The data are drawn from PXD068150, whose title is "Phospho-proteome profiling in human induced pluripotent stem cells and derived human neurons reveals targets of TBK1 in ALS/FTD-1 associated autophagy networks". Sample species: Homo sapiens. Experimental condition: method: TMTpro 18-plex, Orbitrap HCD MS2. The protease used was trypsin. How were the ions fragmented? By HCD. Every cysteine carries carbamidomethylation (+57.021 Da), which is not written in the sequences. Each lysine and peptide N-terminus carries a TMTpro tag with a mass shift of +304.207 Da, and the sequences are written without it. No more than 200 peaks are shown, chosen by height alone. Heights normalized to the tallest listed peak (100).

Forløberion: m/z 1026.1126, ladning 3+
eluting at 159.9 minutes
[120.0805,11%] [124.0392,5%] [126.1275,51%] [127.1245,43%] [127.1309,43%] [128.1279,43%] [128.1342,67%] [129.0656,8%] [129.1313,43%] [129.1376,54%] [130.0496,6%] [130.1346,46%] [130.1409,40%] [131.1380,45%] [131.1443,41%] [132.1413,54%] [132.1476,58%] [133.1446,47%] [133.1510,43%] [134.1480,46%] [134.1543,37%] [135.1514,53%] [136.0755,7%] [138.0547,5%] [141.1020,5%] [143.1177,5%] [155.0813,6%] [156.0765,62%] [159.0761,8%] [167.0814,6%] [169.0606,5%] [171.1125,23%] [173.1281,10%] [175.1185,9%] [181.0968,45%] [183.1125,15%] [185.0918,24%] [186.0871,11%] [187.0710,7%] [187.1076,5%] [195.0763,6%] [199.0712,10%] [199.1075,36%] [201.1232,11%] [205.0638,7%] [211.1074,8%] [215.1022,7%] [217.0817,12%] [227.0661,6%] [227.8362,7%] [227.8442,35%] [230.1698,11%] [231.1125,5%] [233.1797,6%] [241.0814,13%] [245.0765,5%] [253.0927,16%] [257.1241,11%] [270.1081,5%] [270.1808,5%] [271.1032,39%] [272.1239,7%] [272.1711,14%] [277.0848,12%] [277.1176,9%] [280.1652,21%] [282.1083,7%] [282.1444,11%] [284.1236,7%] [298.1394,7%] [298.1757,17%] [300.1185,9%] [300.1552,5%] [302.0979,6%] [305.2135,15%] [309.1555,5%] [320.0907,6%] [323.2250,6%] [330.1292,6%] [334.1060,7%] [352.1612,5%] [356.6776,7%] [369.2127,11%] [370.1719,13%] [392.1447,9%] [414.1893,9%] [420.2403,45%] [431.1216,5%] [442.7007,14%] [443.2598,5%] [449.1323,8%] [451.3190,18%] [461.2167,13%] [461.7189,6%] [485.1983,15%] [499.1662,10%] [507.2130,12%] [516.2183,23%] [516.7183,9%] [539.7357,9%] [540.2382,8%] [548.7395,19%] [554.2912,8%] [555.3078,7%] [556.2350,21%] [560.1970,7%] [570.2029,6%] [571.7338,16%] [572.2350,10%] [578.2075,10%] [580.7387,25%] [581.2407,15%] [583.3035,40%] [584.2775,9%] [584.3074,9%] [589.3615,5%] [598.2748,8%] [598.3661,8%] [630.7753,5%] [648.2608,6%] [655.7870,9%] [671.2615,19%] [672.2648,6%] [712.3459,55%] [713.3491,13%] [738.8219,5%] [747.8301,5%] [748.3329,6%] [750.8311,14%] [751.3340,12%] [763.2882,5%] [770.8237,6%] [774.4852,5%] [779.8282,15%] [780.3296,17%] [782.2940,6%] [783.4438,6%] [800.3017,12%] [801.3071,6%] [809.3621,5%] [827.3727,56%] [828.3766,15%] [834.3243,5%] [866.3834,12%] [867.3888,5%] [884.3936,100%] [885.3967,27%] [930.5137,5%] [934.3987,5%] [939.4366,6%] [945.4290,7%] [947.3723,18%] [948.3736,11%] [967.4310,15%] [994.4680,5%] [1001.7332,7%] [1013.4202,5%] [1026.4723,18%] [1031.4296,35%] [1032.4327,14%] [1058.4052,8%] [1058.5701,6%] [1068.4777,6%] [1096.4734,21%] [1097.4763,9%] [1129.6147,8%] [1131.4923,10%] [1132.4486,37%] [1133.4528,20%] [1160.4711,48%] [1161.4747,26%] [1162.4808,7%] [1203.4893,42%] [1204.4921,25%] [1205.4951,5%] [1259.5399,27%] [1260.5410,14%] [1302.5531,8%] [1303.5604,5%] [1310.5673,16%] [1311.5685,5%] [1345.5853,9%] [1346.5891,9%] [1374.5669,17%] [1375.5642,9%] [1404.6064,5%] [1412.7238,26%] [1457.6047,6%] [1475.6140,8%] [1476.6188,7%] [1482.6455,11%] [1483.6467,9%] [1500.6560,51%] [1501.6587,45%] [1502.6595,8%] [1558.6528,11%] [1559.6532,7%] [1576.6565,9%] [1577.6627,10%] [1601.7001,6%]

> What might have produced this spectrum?
* DYEDGM(+15.99)EVDTTPTVAGQFEDADVDH	confident

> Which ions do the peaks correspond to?
mz,ion
156.0765,y1
271.1032,y2
370.1719,y3
485.1983,y4
556.2350,y5
671.2615,y6
800.3017,y7
947.3723,y8
1132.4486,y10
1203.4893,y11
1302.5531,y12
1500.6560,y14
750.8311,y14++
1601.7001,y15
420.2403,b1
583.3035,b2
712.3459,b3
827.3727,b4
884.3936,b5
1031.4296,b6
1160.4711,b7
1259.5399,b8
1374.5669,b9
1475.6140,b10
1576.6565,b11
253.0927,y2-H2O
352.1612,y3-H2O
782.2940,y7-H2O
1058.4052,y9-NH3
1482.6455,y14-H2O
809.3621,b4-H2O
866.3834,b5-H2O
967.4310,b6-CH4SO
1013.4202,b6-H2O
1096.4734,b7-CH4SO
1310.5673,b9-CH4SO
1457.6047,b10-H2O
1558.6528,b11-H2O
555.3078,a2
129.0656,internal AG
143.1177,internal VA-CO
159.0761,internal DA-CO
171.1125,internal VA
173.1281,internal TV-CO
181.0968,internal TP-H2O
183.1125,internal TV-H2O
186.0871,internal GQ
187.0710,internal DA
187.1076,internal VD-CO
199.0712,internal DT-H2O
199.1075,internal TP
201.1232,internal TV
205.0638,internal GM(+15.99)
215.1022,internal VD
217.0817,internal DT
227.0661,internal ED-H2O
245.0765,internal ED
257.1241,internal AGQ
277.0848,internal M(+15.99)E
277.1176,internal FE
280.1652,internal PTV-H2O
282.1444,internal TTP-H2O
298.1757,internal PTV
300.1552,internal TTP
302.0979,internal EDG
320.0907,internal DGM(+15.99)
330.1292,internal DVD
334.1060,internal GM(+15.99)E
369.2127,internal PTVA
392.1447,internal FED
449.1323,internal EDGM(+15.99)
554.2912,internal PTVAGQ
120.0805,imm(F)
136.0755,imm(Y)
305.2135,intact tag
126.1275,reporter
127.1245,reporter
127.1309,reporter
128.1279,reporter
128.1342,reporter
129.1313,reporter
129.1376,reporter
130.1346,reporter
130.1409,reporter
131.1380,reporter
131.1443,reporter
132.1413,reporter
132.1476,reporter
133.1446,reporter
133.1510,reporter
134.1480,reporter
134.1543,reporter
135.1514,reporter
584.3074,b2 M+1
672.2648,y6 M+1
713.3491,b3 M+1
751.3340,y14++ M+1
801.3071,y7 M+1
828.3766,b4 M+1
867.3888,b5-H2O M+1
885.3967,b5 M+1
948.3736,y8 M+1
1032.4327,b6 M+1
1097.4763,b7-CH4SO M+1
1133.4528,y10 M+1
1161.4747,b7 M+1
1162.4808,b7 M+2
1204.4921,y11 M+1
1205.4951,y11 M+2
1260.5410,b8 M+1
1303.5604,y12 M+1
1311.5685,b9-CH4SO M+1
1375.5642,b9 M+1
1476.6188,b10 M+1
1483.6467,y14-H2O M+1
1501.6587,y14 M+1
1502.6595,y14 M+2
1559.6532,b11-H2O M+1
1577.6627,b11 M+1

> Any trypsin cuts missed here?
Zero missed sites.

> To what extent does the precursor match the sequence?
The deviation from the calculated m/z of 1026.1106 is +1.9 ppm.

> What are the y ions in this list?
y1, y2, y3, y4, y5, y6, y7, y8, y10, y11, y12, y14 and y15.